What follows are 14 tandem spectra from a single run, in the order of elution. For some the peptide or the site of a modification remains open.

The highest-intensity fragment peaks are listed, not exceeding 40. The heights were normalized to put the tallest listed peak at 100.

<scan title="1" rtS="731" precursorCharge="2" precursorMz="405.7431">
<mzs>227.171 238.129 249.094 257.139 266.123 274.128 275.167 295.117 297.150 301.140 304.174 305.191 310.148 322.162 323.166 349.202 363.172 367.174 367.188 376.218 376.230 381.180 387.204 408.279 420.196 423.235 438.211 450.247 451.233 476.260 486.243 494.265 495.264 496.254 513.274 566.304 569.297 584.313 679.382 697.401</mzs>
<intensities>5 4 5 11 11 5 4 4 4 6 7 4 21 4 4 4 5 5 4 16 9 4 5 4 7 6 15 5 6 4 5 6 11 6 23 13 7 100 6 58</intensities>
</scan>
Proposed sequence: IIAHTAGK
Est. probability: 0.99
Could also be: none
From protein: Translation initiation factor IF-1 (infA, Q9A5V4)
Position in protein: 32-39
Measured neutral mass: 809.472 Da
Specificity: one end was not made by the enzyme
Fragment ions: 227.171 b2; 257.139 y5++; 275.167 y3; 304.174 b6++; 310.148 AHT internal; 349.202 y7++; 376.218 y4; 423.235 IAHT internal; 495.264 y5-H2O; 496.254 y5-NH3; 513.274 y5; 566.304 y6-H2O; 584.313 y6; 679.382 y7-H2O; 697.401 y7

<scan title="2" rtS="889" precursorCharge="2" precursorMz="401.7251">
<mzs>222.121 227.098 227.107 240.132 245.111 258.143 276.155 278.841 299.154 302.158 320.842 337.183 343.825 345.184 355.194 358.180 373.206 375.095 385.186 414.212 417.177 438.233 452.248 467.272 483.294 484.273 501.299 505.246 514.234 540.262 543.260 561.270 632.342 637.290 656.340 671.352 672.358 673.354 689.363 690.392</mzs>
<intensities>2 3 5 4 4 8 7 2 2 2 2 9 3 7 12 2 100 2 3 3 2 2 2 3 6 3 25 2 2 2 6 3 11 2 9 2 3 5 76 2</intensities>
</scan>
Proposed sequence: LGMKPEK
Est. probability: 0.99
Could also be: none
From protein: Glutamine synthetase (glnA, A0A0H3C9D7)
Position in protein: 204-210
Measured neutral mass: 801.436 Da
Specificity: one end was not made by the enzyme
Fragment ions: 258.143 y2-H2O; 276.155 y2; 345.184 y6++; 355.194 y3-H2O; 373.206 y3; 414.212 GMKP internal; 483.294 y4-H2O; 484.273 y4-NH3; 501.299 y4; 632.342 y5; 656.340 b6; 671.352 y6-H2O; 689.363 y6

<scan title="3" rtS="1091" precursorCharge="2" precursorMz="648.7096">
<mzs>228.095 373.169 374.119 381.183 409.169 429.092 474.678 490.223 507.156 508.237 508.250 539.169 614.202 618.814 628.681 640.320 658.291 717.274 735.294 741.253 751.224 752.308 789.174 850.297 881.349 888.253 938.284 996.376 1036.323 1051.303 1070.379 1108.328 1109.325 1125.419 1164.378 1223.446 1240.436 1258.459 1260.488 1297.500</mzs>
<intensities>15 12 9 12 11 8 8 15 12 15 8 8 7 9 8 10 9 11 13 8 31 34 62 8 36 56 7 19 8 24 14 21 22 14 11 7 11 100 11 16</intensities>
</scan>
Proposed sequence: STGYVDEEDED + a potassium ion in place of a proton (+37.956 Da) (site open)
Est. probability: 0.90
Could also be: none
From protein: Conserved hypothetical cytosolic protein (CCNA_03401, A0A0H3CET9)
Position in protein: 227-237
Measured neutral mass: 1295.405 Da
Fragment ions: 228.095 b3-H2O; 374.119 DEE internal; 409.169 b4; 490.223 b5-H2O; 508.237 b5; 752.308 b7; 789.174 y6; 881.349 b8; 888.253 y7; 996.376 b9; 1051.303 y8; 1108.328 y9; 1109.325 y9 M+1; 1125.419 b10

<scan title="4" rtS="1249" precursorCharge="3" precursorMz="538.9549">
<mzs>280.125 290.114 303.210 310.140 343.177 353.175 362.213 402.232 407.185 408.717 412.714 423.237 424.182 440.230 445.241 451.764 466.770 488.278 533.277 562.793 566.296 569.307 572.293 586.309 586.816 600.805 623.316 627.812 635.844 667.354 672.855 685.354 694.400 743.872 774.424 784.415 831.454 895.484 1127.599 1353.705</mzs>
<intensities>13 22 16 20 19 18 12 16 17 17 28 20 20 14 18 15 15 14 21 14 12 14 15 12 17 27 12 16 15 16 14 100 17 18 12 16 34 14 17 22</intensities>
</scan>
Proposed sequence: KTDVHIHVPDGATPK
Est. probability: 0.70
Could also be: none
Measured neutral mass: 1613.843 Da
Fragment ions: 343.177 y7++; 533.277 precursor-NH3+++; 562.793 b10-H2O++; 586.309 y11++; 586.816 y11++ M+1; 635.844 y12++; 667.354 y7-H2O; 685.354 y7; 694.400 b6; 743.872 y14++; 784.415 y8; 831.454 b7; 1353.705 b13-H2O

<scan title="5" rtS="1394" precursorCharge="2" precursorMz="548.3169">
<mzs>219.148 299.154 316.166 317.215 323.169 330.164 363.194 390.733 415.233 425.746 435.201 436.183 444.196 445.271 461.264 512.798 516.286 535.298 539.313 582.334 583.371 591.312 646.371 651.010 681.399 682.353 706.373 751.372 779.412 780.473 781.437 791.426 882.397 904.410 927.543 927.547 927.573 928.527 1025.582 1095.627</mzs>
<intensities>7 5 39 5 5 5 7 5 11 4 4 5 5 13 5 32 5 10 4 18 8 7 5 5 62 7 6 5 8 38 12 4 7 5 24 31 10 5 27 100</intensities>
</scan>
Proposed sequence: APFVVHGAAVK
Est. probability: 0.99
Could also be: none
From protein: NAD(P)H-quinone reductase (CCNA_00205, A0A0H3C4P7)
Position in protein: 157-167
Measured neutral mass: 1094.619 Da
Specificity: one end was not made by the enzyme
Fragment ions: 316.166 b3; 317.215 y3; 390.733 y8++; 415.233 b4; 445.271 y5; 512.798 y10++; 539.313 precursor-H2O++; 582.334 y6; 681.399 y7; 779.412 b8; 780.473 y8; 927.543 y9; 1095.627 precursor

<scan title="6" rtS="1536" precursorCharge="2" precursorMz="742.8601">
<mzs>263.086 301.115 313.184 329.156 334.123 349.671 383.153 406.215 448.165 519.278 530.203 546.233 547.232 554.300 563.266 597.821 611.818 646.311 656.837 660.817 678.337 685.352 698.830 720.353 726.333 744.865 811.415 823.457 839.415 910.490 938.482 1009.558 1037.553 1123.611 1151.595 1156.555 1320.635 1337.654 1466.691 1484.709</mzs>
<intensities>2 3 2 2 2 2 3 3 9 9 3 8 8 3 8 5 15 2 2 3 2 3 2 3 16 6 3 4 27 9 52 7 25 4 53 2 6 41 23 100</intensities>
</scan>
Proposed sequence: DGRPHYLVVNADE
Est. probability: 0.99
Could also be: none
From protein: NADH-quinone oxidoreductase subunit F (nuoF, A0A0H3C9B9)
Position in protein: 78-90
Measured neutral mass: 1483.706 Da
Specificity: one end was not made by the enzyme
Fragment ions: 263.086 y2; 301.115 NAD internal; 313.184 VVN internal; 329.156 b3; 334.123 y3; 448.165 y4; 519.278 b9++; 530.203 y5-NH3; 546.233 b5-NH3; 547.232 y5; 563.266 b5; 611.818 b11++; 646.311 y6; 656.837 y11++; 660.817 b12-NH3++; 685.352 y12++; 726.333 b6; 811.415 a7; 839.415 b7; 910.490 a8; 938.482 b8; 1009.558 a9; 1037.553 b9; 1151.595 b10; 1156.555 y10; 1320.635 b12-NH3; 1337.654 b12; 1484.709 precursor

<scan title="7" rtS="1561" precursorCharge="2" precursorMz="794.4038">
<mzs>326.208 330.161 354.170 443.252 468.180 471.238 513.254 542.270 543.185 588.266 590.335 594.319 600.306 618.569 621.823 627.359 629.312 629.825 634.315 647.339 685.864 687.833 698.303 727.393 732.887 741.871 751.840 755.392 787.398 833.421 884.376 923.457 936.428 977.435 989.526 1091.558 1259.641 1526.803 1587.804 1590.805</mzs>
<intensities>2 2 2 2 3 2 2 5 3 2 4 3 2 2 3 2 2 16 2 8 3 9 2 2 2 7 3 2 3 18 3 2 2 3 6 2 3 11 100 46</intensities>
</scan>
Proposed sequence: TIDPATGVWPTHHR
Est. probability: 0.60
Could also be: none
Measured neutral mass: 1586.793 Da
Fragment ions: 330.161 b3; 629.825 y11++; 647.339 y5; 755.392 b8; 833.421 y6; 923.457 b9-H2O; 989.526 y8; 1587.804 precursor

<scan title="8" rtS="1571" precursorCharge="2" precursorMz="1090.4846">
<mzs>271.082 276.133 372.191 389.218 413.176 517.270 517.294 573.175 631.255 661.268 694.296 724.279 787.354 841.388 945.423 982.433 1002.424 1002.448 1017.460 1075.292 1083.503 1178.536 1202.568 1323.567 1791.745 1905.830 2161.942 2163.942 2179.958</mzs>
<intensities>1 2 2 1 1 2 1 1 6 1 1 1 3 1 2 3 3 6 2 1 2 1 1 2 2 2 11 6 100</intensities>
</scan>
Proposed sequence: QFIQC[Carbamidomethyl]DADTVGSARPEADAE
Est. probability: 0.90
Could also be: none
From protein: Histidine--tRNA ligase (hisS, Q9A2P3)
Position in protein: 134-153
Measured neutral mass: 2178.955 Da
Specificity: one end was not made by the enzyme
Fragment ions: 276.133 b2; 372.191 b3-NH3; 389.218 b3; 517.270 b4; 631.255 y6; 787.354 y7; 945.423 y9; 1002.448 y10; 1017.460 y19-H2O++; 1083.503 y11-H2O; 1202.568 y12; 1791.745 y17; 2179.958 precursor

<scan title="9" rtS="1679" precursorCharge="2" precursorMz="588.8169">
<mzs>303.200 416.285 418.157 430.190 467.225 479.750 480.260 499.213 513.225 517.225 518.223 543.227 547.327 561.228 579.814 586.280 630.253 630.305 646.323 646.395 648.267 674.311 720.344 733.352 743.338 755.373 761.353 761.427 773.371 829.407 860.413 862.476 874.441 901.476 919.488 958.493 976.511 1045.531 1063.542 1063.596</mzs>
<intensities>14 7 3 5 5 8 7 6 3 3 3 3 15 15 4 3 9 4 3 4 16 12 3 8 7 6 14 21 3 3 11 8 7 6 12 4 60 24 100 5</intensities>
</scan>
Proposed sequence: ISGGTDVMIVGK
Est. probability: 0.99
Could also be: none
From protein: Energy-dependent translational throttle protein EttA (ettA, A0A0H3CA59)
Position in protein: 408-419
Measured neutral mass: 1175.619 Da
Specificity: one end was not made by the enzyme
Fragment ions: 303.200 y3; 416.285 y4; 479.750 y10-H2O++; 513.225 b6-H2O; 547.327 y5; 579.814 precursor-H2O++; 630.305 b7; 646.395 y6; 733.352 a8; 743.338 b8-H2O; 761.353 b8; 761.427 y7; 862.476 y8; 874.441 b9; 901.476 y9-H2O; 919.488 y9; 958.493 y10-H2O; 976.511 y10; 1045.531 y11-H2O; 1063.542 y11

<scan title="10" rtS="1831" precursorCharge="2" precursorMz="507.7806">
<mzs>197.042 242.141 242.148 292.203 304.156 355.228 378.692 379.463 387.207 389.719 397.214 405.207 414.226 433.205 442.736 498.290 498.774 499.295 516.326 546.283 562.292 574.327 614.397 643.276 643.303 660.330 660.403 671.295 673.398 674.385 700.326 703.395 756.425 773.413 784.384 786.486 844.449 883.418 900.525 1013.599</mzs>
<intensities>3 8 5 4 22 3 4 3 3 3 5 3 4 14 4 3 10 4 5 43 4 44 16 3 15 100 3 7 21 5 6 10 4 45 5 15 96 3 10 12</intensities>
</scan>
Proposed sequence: GIALNLEER
Est. probability: 0.99
Could also be: none
From protein: Putative aldolase class 2 protein CC_1201 (CC_1201, Q9A8Z4)
Position in protein: 151-159
Measured neutral mass: 1013.547 Da
Specificity: one end was not made by the enzyme
Fragment ions: 242.148 b3; 304.156 y2; 355.228 b4; 378.692 y6-NH3++; 387.207 y6++; 433.205 y3; 498.774 precursor-H2O++; 546.283 y4; 643.303 y5-NH3; 660.330 y5; 773.413 y6; 844.449 y7

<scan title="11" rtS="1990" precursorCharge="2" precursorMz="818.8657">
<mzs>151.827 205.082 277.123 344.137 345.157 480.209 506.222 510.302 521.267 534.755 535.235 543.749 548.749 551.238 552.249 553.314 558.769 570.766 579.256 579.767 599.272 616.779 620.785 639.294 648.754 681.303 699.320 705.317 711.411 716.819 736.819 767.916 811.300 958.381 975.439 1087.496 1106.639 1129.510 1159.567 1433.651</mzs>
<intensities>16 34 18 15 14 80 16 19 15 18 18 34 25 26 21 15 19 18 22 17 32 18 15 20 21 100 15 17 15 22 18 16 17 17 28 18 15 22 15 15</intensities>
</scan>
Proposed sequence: no reliable match
Measured neutral mass: 1635.717 Da

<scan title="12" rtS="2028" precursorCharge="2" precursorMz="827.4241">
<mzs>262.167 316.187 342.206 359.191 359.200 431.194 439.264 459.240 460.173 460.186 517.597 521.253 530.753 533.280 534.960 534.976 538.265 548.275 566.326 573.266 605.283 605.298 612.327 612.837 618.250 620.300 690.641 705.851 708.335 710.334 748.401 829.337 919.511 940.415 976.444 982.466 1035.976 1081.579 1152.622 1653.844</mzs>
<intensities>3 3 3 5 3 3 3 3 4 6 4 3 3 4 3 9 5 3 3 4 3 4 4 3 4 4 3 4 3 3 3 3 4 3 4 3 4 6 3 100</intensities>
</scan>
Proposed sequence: IMADAAYGIFNKPSR
Est. probability: 0.80
Could also be: none
Measured neutral mass: 1652.834 Da
Fragment ions: 359.200 y3; 431.194 b4; 573.266 b6; 612.327 y11++; 748.401 y6; 1081.579 y9; 1152.622 y10; 1653.844 precursor

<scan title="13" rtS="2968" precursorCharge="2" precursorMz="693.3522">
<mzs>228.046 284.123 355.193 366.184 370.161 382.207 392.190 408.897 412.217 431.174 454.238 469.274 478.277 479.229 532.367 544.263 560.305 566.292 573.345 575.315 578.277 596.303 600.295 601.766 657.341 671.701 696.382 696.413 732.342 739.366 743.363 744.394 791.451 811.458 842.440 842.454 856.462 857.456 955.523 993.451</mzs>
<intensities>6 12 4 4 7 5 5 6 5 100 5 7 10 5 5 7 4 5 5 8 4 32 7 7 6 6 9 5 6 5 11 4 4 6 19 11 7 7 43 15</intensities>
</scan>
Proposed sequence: VGGPADVVFLPADE
Est. probability: 0.80
Could also be: none
Measured neutral mass: 1384.690 Da
Fragment ions: 284.123 PAD internal; 382.207 b5; 431.174 y4; 479.229 b6-H2O; 544.263 y5; 596.303 b7; 842.440 b9; 955.523 b10

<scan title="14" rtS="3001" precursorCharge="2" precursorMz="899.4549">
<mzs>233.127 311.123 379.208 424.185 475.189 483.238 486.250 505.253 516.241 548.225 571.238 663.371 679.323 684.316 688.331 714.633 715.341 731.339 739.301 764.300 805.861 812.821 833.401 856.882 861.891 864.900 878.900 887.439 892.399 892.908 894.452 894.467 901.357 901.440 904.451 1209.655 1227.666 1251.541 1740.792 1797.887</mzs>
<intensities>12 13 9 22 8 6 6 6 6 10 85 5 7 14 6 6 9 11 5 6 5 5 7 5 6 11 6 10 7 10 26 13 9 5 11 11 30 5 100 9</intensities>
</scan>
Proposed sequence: LAAYNAQTAPLLPYYE
Est. probability: 0.90
Could also be: none
From protein: Adenylate kinase (adk, B8H4F5)
Position in protein: 145-160
Measured neutral mass: 1796.895 Da
Specificity: one end was not made by the enzyme
Fragment ions: 311.123 y2; 424.185 PYY internal; 516.241 b5-NH3; 571.238 y4; 684.316 y5; 715.341 b7-NH3; 833.401 b8; 894.467 y7; 904.451 b9; 1209.655 b12-H2O; 1227.666 b12

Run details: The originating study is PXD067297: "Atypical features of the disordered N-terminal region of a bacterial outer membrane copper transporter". Species: Caulobacter vibrioides NA1000. The enzyme used for digestion was trypsin. Data acquired on timsTOF Pro.